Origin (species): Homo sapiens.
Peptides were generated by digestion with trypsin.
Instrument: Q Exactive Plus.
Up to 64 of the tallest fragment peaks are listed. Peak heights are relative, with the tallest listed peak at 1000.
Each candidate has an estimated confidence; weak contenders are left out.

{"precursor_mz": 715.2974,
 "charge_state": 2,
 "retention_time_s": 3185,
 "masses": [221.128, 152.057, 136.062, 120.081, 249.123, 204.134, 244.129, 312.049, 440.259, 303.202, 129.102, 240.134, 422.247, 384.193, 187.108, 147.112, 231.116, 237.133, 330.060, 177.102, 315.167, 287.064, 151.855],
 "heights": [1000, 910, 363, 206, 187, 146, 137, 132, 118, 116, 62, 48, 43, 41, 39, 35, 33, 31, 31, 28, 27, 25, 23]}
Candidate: KDAM(+15.99)Y(+79.97)GNFM(+15.99)LK
Conf.: 0.90
PTMs: oxidation on M4, phosphorylation on Y5 and oxidation on M9
Chemical formula: C59H93N14O21PS2
Error: -1.1 ppm
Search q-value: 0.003
Organism: Homo sapiens
Order taken from the database: K1-D2, M4-L10
Peak identities: 120.081: Imm-F, 244.129: b2, 129.102: y1-H2O, 147.112: y1, 315.167: b3